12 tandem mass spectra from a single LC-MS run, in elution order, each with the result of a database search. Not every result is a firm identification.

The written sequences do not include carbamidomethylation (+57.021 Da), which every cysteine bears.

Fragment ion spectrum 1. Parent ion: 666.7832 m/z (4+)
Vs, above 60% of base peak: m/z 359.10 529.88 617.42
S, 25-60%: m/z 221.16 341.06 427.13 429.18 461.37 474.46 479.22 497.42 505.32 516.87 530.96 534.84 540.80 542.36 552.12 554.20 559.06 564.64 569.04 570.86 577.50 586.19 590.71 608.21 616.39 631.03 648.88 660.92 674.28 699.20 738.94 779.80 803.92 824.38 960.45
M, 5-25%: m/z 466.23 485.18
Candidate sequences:
* RKSDDDDDGNDNEEVGNDGPTANSK (confidence 90%)
Interpreted peaks: {"y6": 617.42, "y10": 960.45, "b6^2+": 359.10, "b8^2+": 474.46, "b13^2+": 738.94, "b15^3+": 569.04, "y7 or b12^2+": 674.28}

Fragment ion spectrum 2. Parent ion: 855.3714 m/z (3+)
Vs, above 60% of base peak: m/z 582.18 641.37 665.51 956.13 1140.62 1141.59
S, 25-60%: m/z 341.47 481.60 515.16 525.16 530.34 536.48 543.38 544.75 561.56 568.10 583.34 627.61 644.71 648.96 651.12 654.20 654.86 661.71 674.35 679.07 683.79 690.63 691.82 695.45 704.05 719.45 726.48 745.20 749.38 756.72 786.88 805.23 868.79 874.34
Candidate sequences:
* DTTRSPSHSNSSS(+79.97)PSSSSLSSSSSK (confidence 45%)
* DTTRSPSHSNSS(+79.97)SPSSSSLSSSSSK (confidence 10%)
* DTTRS(+79.97)PSHSNSSSPSSSSLSSSSSK (confidence 10%)
* DTTRSPSHSNS(+79.97)SSPSSSSLSSSSSK (confidence 5%)
Interpreted peaks, taking the likeliest candidate: {"y6": 582.18, "y7": 695.45, "y12": 1140.62, "y13^2+": 654.20, "b15^2+": 805.23, "y6 iso1": 583.34}

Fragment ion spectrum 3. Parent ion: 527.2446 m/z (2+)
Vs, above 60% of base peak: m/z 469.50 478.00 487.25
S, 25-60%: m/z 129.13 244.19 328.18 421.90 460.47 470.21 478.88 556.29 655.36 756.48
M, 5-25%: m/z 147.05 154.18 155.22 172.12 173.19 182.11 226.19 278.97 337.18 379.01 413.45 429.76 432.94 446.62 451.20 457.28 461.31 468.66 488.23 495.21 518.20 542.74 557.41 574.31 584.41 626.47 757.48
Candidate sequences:
* QATVS(+79.97)PNTR (confidence 90%)
* QAT(+79.97)VSPNTR (confidence 5%)
Interpreted peaks, taking the likeliest candidate: {"y4": 487.25, "y4^2+": 244.19, "y5-98": 556.29, "y6-98": 655.36, "y7-98": 756.48, "b2-18": 182.11, "a2": 172.12, "p-98^2+": 478.00, "p-18^2+": 518.20, "y4 iso1": 488.23, "y5-98 iso1": 557.41, "y7-98 iso1": 757.48}

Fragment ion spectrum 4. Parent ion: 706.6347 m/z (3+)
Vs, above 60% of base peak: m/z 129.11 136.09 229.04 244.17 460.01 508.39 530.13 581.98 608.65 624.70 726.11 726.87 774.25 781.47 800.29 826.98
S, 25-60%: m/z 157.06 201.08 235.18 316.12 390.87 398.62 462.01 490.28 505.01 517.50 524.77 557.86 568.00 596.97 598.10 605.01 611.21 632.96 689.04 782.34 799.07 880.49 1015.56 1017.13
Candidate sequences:
* LDSSSPNS(+79.97)HPHPSGLNS(+79.97)PK (confidence 70%)
* LDSSS(+79.97)PNSHPHPSGLNS(+79.97)PK (confidence 15%)
Interpreted peaks, taking the likeliest candidate: {"y2": 244.17, "b2": 229.04, "b3": 316.12, "b5": 490.28, "y1-18": 129.11, "y8-98": 781.47, "a2": 201.08}

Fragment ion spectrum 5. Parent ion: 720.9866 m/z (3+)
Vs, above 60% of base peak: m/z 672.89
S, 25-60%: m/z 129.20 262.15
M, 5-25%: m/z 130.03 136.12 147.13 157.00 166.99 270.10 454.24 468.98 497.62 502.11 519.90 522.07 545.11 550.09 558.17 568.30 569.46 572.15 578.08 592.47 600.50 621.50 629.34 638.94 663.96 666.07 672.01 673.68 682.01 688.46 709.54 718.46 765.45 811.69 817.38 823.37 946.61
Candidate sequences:
* SDSKT(+79.97)PNSGTCEVTYIGHK (confidence 50%)
* SDSKTPNS(+79.97)GTCEVTYIGHK (confidence 20%)
* SDSKTPNSGT(+79.97)CEVTYIGHK (confidence 10%)
Interpreted peaks, taking the likeliest candidate: {"y1": 147.13, "y4": 454.24, "y6": 718.46, "y7": 817.38, "y8": 946.61, "b12^2+": 672.89, "y1-18": 129.20, "y15-98^2+": 823.37, "b12-18^2+": 663.96, "a3": 262.15, "p-98^3+": 688.46, "immonium Y": 136.12}

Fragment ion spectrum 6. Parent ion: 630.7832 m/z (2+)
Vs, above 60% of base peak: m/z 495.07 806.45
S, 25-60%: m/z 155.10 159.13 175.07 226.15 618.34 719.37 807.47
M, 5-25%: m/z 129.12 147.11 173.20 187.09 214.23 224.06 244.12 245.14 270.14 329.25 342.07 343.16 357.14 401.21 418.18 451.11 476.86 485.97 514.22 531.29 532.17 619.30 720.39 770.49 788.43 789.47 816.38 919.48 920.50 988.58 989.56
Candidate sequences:
* SS(+79.97)SISTSLNER (confidence 40%)
* SSS(+79.97)ISTSLNER (confidence 30%)
* S(+79.97)SSISTSLNER (confidence 25%)
Interpreted peaks, taking the likeliest candidate: {"y1": 175.07, "y3": 418.18, "y4": 531.29, "y5": 618.34, "y6": 719.37, "y7": 806.45, "y8": 919.48, "b3": 342.07, "y3-17": 401.21, "y7-18": 788.43, "y7-17": 789.47, "b3-98": 244.12, "b4-98": 357.14, "y5 iso1": 619.30, "y6 iso1": 720.39, "y7 iso1": 807.47, "y8 iso1": 920.50}

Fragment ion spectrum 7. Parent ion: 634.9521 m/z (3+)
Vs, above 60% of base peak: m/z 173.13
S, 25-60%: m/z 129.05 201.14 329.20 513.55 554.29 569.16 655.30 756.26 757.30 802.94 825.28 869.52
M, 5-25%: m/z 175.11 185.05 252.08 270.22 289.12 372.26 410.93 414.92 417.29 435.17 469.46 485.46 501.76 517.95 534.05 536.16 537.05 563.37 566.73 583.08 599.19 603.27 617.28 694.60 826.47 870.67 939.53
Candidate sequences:
* TVS(+79.97)FSDDTTLTTHQNR (confidence 90%)
* TVSFS(+79.97)DDTTLTTHQNR (confidence 5%)
Interpreted peaks, taking the likeliest candidate: {"y1": 175.11, "y2": 289.12, "y4": 554.29, "y5": 655.30, "y6": 756.26, "y7": 869.52, "b2": 201.14, "b9^2+": 517.95, "y14-98^2+": 802.94, "b3-98": 270.22, "a2": 173.13, "y3 or b4-98": 417.29, "y6 iso1": 757.30, "y7 iso1": 870.67}

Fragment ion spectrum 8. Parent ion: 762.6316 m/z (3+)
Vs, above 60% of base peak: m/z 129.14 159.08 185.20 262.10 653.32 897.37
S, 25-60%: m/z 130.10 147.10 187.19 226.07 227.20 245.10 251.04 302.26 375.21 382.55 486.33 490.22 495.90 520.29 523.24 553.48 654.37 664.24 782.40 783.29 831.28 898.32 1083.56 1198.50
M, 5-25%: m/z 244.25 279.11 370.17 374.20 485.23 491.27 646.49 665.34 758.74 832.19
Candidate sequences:
* DKEFT(+79.97)GSQDDGEDEYDLDK (confidence 55%)
* DKEFTGS(+79.97)QDDGEDEYDLDK (confidence 40%)
Interpreted peaks, taking the likeliest candidate: {"y1": 147.10, "y2": 262.10, "y3": 375.21, "y4": 490.22, "y5": 653.32, "y6": 782.40, "y7": 897.37, "y9": 1083.56, "y10": 1198.50, "b3^2+": 187.19, "b4": 520.29, "y1-18": 129.14, "b2-18": 226.07, "b5-98^2+": 302.26, "b7-98^2+": 374.20, "b9-98^2+": 495.90, "b10-98^2+": 553.48, "b12-98^2+": 646.49, "b2 or y2-18": 244.25, "y7 iso1": 898.32}

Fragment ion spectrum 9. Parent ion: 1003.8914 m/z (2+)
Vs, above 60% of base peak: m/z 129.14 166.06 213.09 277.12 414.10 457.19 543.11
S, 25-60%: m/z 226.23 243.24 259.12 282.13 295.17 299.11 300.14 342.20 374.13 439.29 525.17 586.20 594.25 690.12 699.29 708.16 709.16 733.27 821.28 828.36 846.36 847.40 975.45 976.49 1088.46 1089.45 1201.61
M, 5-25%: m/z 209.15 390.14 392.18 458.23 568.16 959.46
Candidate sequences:
* KNPDEDEFLINS(+79.97)DDEM(+15.99) (confidence 99%)
Interpreted peaks: {"y1": 166.06, "y2": 295.17, "y4": 525.17, "b2": 243.24, "b6": 699.29, "b7": 828.36, "b8": 975.45, "b9": 1088.46, "b10": 1201.61, "y2-18": 277.12, "y3-18": 392.18, "y5-98": 594.25, "y6-98": 708.16, "y7-98": 821.28, "b2-17": 226.23, "y6-98 iso1": 709.16, "b9 iso1": 1089.45}

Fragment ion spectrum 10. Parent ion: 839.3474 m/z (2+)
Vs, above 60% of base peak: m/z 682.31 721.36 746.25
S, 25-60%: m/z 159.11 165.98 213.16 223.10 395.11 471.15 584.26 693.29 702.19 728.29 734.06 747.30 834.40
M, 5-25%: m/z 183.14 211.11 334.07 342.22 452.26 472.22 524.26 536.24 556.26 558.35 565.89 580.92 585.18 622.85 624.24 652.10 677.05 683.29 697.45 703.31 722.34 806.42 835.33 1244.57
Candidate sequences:
* IPDEELHPLS(+79.97)DEGM(+15.99) (confidence 99%)
Interpreted peaks: {"y1": 165.98, "y2": 223.10, "y11^2+": 677.05, "b2": 211.11, "b5": 584.26, "b6": 697.45, "b7": 834.40, "b12^2+": 728.29, "y3-18": 334.07, "y5-98": 536.24, "y7-98": 746.25, "a2": 183.14, "a5": 556.26, "a7": 806.42, "y13-98^2+ or y12^2+": 734.06, "b5 iso1": 585.18, "b7 iso1": 835.33}

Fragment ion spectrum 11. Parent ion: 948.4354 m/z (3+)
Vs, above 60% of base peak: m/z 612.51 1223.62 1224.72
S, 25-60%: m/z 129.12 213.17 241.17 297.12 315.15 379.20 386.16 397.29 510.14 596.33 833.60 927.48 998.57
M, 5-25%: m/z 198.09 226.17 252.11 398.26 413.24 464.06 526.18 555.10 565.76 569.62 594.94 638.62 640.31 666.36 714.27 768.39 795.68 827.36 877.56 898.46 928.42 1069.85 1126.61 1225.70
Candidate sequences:
* (+42.01)-S(+79.97)ES(+79.97)SISSSKPSVELPQATWSHLQR (confidence 15%)
* (+42.01)-S(+79.97)ESS(+79.97)ISSSKPSVELPQATWSHLQR (confidence 10%)
* (+42.01)-S(+79.97)ESSISSSKPS(+79.97)VELPQATWSHLQR (confidence 10%)
* (+42.01)-S(+79.97)ESSIS(+79.97)SSKPSVELPQATWSHLQR (confidence 5%)
Interpreted peaks, taking the likeliest candidate: {"y5": 640.31, "y7": 927.48, "y8": 998.57, "y9": 1126.61, "y10": 1223.62, "y10^2+": 612.51, "y19^2+": 1069.85, "b4^2+": 297.12, "b6^2+": 397.29, "b2-98": 241.17, "y7 iso1": 928.42, "y10 iso1": 1224.72}

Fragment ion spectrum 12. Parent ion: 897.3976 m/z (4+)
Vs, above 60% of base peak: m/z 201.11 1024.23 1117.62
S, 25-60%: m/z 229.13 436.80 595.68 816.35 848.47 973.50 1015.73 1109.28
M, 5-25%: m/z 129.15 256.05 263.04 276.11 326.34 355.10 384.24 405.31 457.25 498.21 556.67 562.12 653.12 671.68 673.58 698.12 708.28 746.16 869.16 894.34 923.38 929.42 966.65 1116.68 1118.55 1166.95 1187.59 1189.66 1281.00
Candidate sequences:
* DLLDFAGTNPLDGIDS(+79.97)QDEGEDAERNSNIEEK (confidence 80%)
* DLLDFAGT(+79.97)NPLDGIDSQDEGEDAERNSNIEEK (confidence 5%)
Interpreted peaks, taking the likeliest candidate: {"y2": 276.11, "y3": 405.31, "y10": 1189.66, "y11^2+": 653.12, "y13^2+": 746.16, "y17^2+": 1015.73, "b2": 229.13, "b4": 457.25, "y1-18": 129.15, "y17-98^2+": 966.65, "y18-98^2+": 1024.23, "y20-98^2+": 1109.28, "b9-18": 929.42, "a2": 201.11, "y7-17 or b8-17": 816.35}

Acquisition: Sample species: Saccharomyces cerevisiae. Digestion was done with trypsin. These spectra were measured on Orbitrap Fusion Lumos. Fragment m/z values are accurate only to about 0.5.